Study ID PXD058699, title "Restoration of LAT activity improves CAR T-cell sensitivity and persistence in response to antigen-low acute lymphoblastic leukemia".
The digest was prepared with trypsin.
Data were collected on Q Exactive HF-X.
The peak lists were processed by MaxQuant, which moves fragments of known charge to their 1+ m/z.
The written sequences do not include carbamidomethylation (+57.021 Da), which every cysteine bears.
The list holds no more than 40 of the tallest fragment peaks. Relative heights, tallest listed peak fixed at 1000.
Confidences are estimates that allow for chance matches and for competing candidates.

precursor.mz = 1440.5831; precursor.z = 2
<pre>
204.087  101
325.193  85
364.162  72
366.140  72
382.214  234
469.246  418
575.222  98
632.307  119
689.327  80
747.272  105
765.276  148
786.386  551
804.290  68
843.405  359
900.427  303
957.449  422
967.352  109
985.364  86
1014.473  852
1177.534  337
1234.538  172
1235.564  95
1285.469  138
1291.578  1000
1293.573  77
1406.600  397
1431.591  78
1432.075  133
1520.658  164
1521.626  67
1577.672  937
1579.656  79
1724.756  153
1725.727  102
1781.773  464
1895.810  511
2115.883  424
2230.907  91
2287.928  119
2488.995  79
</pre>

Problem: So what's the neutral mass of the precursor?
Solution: 2879.152 Da, which is the difference m/z − 1.00728 multiplied by 2.

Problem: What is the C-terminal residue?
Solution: R (arginine).

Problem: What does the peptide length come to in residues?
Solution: It has 33 residues.

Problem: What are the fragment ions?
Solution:
ion	m/z
y3 +GSR(+6)	325.19
y4 +G	382.21
y5 +S	469.25
y6 +Y	632.31
y7 +G	689.33
y8 +P	786.39
y9 +G	843.41
y10 +G	900.43
y11 +G	957.45
y12 +G	1014.47
y13 +Y	1177.53
y14 +G	1234.54
y15 +G	1291.58
y16 +D	1406.60
y17 +N	1520.66
y18 +G	1577.67
y19 +F	1724.76
y20 +G	1781.77
y21 +N	1895.81
y23 +GY	2115.88
y24 +D	2230.91
y25 +G	2287.93
y28 +GGS	2489.00
b10	765.28
b12 +GY	985.36
b8-18	575.22
b10-18	747.27
b11-18	804.29
b12-18	967.35
b15-18	1285.47
parent-18(2+)	1431.59
parent-17(2+)	1432.08

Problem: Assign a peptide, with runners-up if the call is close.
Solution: GGGGYGGSGDGYNGFGNDGGYGGGGPGYSGGSR(+6)
Confidence: 0.99

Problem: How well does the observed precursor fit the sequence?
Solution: The expected m/z is 1440.5822, making the error +0.6 ppm.

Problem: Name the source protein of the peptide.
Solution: Heterogeneous nuclear ribonucleoprotein A1 (HNRNPA1, P09651), residues 233 to 265.